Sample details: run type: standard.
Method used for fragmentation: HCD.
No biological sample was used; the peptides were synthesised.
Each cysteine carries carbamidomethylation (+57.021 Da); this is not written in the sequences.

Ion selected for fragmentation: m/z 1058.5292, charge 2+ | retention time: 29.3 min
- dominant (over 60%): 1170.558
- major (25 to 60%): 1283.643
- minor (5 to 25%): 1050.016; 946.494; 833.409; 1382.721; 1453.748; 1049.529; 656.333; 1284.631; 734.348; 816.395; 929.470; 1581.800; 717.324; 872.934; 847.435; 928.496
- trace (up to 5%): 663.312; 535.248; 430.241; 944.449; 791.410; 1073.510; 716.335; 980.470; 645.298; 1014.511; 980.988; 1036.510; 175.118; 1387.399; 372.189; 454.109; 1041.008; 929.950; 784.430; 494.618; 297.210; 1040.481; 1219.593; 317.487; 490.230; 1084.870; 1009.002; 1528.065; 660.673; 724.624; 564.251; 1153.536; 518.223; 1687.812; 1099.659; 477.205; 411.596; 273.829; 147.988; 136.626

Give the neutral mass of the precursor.
From (m/z − 1.00728) × 2 we get 2115.044 Da.

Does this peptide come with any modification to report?
No, none to report.

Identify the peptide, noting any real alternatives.
VGTNYQAVIPECKPESPAR
Match probability: 0.99
Lower-ranked matches: none close

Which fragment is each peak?
- 175.118: y1
- 372.189: b4
- 430.241: y4
- 518.223: b5-NH3
- 535.248: b5
- 645.298: b6-H2O
- 656.333: y6
- 663.312: b6
- 716.335: b7-H2O
- 717.324: b7-NH3
- 734.348: b7
- 784.430: y7
- 791.410: y14++
- 816.395: b8-NH3
- 833.409: b8
- 872.934: y15++
- 928.496: b9-H2O
- 929.470: b9-NH3
- 929.950: y16++
- 944.449: y8
- 946.494: b9
- 980.470: y17++
- 1009.002: y18++
- 1049.529: parent-H2O++
- 1050.016: parent-NH3++
- 1073.510: y9
- 1153.536: y10-NH3
- 1170.558: y10
- 1283.643: y11
- 1382.721: y12
- 1453.748: y13
- 1581.800: y14

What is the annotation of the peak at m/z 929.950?
At m/z 929.950: y16++, corresponding to the last 16 residues (NYQAVIPECKPESPAR), charge 2+.

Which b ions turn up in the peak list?
b4, b5, b6, b7, b8 and b9.